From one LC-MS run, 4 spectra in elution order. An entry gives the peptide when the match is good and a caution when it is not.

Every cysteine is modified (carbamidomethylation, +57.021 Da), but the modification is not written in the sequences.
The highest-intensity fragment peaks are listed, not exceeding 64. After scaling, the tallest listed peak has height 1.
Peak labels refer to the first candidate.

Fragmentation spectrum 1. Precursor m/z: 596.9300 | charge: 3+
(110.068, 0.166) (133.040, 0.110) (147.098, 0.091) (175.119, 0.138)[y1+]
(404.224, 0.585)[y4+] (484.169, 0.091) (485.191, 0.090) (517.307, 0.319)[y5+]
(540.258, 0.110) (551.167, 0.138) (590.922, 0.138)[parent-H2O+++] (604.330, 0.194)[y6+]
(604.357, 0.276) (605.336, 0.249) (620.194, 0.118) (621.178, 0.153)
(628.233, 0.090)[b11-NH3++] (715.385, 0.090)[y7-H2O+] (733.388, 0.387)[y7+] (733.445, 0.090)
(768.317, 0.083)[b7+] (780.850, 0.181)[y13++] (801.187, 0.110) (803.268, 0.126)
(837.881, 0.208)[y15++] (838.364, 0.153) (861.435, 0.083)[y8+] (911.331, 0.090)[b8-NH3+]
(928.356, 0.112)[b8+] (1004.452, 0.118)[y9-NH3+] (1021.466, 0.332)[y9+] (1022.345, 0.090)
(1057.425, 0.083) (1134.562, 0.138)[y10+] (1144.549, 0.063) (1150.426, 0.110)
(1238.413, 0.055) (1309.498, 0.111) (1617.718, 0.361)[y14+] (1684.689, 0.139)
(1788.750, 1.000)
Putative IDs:
- NGGCEHICQESLGTAR, very strong, 99%
Intensity explained: 49%
Bonds covered: 11 of 15

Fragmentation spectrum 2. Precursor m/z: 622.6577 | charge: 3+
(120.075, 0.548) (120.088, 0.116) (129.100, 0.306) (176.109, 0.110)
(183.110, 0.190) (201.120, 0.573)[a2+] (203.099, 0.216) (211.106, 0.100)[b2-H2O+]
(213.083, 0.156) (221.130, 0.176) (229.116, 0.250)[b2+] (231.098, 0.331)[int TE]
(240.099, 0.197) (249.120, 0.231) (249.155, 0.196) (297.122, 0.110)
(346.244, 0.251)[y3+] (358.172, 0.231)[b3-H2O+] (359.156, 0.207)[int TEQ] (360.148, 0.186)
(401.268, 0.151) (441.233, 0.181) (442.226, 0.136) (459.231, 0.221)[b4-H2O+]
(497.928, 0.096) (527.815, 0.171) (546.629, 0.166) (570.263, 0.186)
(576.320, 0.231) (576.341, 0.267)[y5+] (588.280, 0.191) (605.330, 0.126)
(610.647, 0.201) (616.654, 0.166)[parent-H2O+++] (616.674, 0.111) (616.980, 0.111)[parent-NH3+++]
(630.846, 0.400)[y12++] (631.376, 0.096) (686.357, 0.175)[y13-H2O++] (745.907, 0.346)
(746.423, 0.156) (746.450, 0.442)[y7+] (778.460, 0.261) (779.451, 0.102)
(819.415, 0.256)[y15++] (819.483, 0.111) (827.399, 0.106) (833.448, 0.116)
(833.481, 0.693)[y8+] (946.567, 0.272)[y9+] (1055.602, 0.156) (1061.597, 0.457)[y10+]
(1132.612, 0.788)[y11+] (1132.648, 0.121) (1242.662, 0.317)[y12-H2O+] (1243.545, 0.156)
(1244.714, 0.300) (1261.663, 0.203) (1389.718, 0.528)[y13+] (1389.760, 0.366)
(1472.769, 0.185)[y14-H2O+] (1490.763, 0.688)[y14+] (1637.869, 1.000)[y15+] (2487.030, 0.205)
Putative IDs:
- EVFTEQADLSGITEAKK, very strong, 99%
Intensity explained: 54%
Bonds covered: 11 of 16

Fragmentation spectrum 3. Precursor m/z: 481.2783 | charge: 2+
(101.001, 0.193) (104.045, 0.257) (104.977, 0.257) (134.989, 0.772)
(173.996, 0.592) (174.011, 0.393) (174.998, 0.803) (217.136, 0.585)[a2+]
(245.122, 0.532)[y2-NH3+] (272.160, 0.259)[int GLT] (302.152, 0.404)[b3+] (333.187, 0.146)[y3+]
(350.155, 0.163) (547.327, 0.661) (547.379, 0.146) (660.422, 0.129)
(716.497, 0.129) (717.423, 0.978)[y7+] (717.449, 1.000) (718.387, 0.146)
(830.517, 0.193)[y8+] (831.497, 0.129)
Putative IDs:
- MLGLTLASR, very strong, 99%
Intensity explained: 35%
Bonds covered: 4 of 8

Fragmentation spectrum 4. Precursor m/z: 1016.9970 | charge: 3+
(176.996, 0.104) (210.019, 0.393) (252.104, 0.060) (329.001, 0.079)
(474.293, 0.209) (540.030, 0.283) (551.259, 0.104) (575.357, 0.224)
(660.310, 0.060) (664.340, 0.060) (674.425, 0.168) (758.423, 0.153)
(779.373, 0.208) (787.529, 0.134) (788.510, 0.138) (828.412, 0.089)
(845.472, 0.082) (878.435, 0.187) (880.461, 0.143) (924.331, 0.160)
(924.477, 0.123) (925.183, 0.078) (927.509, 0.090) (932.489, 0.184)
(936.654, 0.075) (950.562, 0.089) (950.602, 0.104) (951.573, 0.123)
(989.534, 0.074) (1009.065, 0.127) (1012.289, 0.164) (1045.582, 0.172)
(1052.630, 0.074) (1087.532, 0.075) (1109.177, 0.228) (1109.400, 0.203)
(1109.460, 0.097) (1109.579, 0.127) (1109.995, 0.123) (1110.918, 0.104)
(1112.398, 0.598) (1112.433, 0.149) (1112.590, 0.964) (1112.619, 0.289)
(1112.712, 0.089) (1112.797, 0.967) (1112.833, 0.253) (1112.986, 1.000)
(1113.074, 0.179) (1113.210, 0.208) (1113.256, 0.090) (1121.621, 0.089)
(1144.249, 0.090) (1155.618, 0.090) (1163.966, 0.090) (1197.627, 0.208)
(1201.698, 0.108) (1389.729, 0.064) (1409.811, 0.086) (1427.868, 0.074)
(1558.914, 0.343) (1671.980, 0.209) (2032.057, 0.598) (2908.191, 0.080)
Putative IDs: not identified

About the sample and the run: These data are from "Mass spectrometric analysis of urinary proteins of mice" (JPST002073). Sample: Mus musculus. Mouse urinary proteins analysed by semiquantitative LC-MS/MS on a TripleTOF 5600. Conditions of this sample: material: urine. Protease used: trypsin. Spectra from TripleTOF 5600.